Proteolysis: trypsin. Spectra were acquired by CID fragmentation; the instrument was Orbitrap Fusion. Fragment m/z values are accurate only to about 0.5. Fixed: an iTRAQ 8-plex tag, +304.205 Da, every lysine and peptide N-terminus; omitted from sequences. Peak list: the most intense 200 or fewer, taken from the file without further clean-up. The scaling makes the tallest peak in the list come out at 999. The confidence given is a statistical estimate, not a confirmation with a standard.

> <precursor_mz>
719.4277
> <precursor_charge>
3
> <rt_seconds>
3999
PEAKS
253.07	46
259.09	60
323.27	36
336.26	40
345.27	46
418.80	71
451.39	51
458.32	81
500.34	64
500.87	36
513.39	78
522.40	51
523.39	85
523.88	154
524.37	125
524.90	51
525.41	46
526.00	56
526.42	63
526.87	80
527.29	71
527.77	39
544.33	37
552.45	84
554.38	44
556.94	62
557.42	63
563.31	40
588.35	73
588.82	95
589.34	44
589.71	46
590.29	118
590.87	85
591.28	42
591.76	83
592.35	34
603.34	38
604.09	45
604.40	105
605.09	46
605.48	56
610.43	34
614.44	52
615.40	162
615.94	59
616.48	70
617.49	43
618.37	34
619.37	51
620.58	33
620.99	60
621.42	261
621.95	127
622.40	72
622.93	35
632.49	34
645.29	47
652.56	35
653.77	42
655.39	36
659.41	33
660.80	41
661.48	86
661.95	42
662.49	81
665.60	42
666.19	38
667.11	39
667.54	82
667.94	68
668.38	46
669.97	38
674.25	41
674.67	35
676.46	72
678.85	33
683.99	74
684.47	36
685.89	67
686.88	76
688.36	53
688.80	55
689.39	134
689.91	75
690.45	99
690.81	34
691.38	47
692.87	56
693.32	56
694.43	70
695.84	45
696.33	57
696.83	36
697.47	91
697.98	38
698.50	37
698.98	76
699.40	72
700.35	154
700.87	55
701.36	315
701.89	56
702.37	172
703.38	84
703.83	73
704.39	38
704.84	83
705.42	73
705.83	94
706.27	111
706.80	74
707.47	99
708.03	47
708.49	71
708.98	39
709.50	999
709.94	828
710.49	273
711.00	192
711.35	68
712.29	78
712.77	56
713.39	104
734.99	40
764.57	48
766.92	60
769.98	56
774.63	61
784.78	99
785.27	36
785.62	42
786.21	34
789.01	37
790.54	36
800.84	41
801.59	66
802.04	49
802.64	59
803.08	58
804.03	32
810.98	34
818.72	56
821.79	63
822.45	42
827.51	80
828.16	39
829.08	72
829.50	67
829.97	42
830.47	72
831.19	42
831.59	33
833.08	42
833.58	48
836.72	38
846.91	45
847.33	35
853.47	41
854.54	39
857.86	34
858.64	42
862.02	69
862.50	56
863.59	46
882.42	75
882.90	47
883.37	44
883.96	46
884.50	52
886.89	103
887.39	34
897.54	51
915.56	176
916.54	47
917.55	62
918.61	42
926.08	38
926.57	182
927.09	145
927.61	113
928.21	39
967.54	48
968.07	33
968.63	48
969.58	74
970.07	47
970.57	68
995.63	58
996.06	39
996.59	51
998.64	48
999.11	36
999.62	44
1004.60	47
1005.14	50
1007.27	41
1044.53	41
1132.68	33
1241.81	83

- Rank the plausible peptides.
  KVYLEPEHTK (near certain)

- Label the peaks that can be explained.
  y1 451.39, y5^2+ 458.32, y2 552.45, b5^2+ 621.42, y3 689.39, y9-H2O^2+ 701.36, a1 709.50, y9^2+ 709.94, precursor-H2O^3+ 713.39, y5 915.56, y5 13C 916.54, y6 1044.53, b5 1241.81

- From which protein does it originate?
  MOB kinase activator 2 (Mob2, A0ABK0LBN8), residues 70 to 79 (shared; other genes: 1).

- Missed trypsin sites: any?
  1, namely after K1.

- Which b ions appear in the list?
  b5.

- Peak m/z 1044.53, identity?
  The identity of the m/z 1044.53 peak is y6: the last 6 residues (EPEHTK), charge 1+.